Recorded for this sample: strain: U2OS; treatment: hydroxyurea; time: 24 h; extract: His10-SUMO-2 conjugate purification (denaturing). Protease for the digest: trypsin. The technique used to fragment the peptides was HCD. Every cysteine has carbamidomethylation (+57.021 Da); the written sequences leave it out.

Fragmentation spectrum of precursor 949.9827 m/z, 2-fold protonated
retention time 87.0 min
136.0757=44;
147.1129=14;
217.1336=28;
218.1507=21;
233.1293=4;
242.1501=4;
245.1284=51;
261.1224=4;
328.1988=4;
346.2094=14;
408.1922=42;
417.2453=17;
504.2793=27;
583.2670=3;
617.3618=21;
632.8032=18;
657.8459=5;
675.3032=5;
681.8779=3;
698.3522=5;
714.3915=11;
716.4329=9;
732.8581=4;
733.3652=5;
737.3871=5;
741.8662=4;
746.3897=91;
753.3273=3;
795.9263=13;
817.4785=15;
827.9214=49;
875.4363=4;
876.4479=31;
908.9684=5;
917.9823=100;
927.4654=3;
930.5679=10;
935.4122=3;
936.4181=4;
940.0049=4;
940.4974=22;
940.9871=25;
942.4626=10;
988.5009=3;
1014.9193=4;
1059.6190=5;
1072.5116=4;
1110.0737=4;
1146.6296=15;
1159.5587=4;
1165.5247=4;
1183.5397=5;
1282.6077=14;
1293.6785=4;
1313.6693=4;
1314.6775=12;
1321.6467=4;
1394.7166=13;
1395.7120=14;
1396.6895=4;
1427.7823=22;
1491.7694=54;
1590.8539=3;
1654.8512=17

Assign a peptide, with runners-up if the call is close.
FPYPTM(ox)SEITVLSAQAK, probability 99%

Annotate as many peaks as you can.
136.0757 -> imm(Y), 147.1129 -> y1, 217.1336 -> a2, 218.1507 -> y2, 233.1293 -> int. PY-28, 245.1284 -> b2, 261.1224 -> int. PY, 328.1988 -> y3-18, 346.2094 -> y3, 408.1922 -> b3, 417.2453 -> y4, 504.2793 -> y5, 617.3618 -> y6, 675.3032 -> int. PTM(ox)SEI, 714.3915 -> y14-64(2+), 716.4329 -> y7, 737.3871 -> y14-18(2+), 746.3897 -> y14(2+), 753.3273 -> b6, 795.9263 -> y15-64(2+), 817.4785 -> y8, 827.9214 -> y15(2+), 876.4479 -> y16(2+), 917.9823 -> p-64(2+), 930.5679 -> y9, 940.9871 -> p-18(2+), 1059.6190 -> y10, 1146.6296 -> y11, 1165.5247 -> b10-18, 1183.5397 -> b10, 1282.6077 -> b11, 1293.6785 -> y12, 1394.7166 -> y13, 1395.7120 -> y13 13C, 1427.7823 -> y14-64, 1491.7694 -> y14, 1654.8512 -> y15

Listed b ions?
b2, b3, b6, b10 and b11.

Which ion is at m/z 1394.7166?
mz=1394.7166; ion=y13; description=the last 13 residues (TMSEITVLSAQAK), charge 1+

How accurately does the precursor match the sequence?
The computed m/z is 949.9821; the error is therefore +0.7 ppm.

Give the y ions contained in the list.
y1, y2, y3, y4, y5, y6, y7, y8, y9, y10, y11, y12, y13, y14, y15 and y16.